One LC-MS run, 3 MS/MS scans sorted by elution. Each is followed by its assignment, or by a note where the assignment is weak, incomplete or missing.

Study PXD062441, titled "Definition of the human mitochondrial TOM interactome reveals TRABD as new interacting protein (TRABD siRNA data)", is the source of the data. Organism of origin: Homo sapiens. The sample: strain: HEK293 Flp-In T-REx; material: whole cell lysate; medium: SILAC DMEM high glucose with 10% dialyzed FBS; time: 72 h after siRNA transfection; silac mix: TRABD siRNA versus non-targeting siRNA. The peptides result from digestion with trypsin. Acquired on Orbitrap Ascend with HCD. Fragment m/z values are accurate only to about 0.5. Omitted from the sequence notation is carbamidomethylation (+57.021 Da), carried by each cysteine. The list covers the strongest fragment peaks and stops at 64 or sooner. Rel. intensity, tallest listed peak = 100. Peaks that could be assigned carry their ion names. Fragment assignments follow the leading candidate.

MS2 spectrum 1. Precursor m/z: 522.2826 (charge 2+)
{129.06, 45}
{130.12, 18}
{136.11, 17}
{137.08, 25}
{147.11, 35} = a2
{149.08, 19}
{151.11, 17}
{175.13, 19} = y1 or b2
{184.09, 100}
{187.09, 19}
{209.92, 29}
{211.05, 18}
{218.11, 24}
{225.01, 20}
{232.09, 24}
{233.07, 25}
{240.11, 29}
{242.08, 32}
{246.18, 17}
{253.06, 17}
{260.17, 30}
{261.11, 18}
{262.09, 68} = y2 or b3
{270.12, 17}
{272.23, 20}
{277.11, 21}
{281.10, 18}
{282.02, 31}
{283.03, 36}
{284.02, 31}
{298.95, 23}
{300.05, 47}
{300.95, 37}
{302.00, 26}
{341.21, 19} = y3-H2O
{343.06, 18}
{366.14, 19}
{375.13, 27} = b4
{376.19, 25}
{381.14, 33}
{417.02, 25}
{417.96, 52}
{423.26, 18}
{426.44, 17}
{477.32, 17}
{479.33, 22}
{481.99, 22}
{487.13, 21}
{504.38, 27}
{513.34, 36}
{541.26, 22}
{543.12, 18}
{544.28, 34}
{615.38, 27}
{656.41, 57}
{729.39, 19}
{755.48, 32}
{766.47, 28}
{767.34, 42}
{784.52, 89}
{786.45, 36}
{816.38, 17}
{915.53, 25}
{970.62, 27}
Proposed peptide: SSSLRPGPSR (prob. 65%); alternatively LQGQLQGGSR (prob. 10%)
Different peptides fit this precursor.

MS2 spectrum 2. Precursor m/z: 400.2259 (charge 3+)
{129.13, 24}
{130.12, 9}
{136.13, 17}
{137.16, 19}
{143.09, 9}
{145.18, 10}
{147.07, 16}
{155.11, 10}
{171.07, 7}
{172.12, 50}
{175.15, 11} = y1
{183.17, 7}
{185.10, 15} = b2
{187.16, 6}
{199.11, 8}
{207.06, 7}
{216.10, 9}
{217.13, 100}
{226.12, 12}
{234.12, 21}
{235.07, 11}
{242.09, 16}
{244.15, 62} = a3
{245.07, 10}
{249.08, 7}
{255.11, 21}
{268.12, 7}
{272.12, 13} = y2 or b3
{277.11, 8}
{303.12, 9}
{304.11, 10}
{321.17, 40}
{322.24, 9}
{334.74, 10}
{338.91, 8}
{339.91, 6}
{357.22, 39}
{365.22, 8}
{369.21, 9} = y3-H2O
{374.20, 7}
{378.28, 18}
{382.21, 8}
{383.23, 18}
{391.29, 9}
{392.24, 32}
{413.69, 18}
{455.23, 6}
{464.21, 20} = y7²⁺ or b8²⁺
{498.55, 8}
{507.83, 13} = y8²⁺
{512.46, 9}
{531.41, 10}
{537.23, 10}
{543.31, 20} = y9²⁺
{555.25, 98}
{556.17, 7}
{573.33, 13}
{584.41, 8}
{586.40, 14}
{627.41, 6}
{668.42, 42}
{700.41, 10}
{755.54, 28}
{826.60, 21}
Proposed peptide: LASVRREDPR (prob. 90%)
PTMs: none; Molecular formula: C49H87N19O16; Theoretical neutral mass: 1197.6578 Da; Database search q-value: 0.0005

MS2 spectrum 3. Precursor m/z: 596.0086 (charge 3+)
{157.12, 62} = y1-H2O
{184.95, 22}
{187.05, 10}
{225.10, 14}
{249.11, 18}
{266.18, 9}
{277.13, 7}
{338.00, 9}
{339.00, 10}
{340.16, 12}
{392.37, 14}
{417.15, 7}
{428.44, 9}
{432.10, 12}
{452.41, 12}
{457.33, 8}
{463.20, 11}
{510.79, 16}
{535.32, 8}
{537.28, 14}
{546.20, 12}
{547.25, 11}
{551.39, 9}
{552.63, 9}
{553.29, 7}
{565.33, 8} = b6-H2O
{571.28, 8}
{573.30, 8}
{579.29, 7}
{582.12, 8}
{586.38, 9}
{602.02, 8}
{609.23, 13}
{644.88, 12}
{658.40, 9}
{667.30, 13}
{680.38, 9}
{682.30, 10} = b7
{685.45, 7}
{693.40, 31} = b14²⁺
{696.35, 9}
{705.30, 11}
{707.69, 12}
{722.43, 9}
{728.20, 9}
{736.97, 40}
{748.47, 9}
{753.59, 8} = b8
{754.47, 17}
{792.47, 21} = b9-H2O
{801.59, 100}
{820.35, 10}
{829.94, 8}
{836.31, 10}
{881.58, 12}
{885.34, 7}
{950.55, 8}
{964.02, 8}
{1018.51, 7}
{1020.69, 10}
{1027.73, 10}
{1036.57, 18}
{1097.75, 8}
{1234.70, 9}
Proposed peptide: IMPAGLVAGLSLMMILR (prob. 90%)
PTMs: none; Molecular formula: C80H144N20O19S3; Theoretical neutral mass: 1785.0079 Da; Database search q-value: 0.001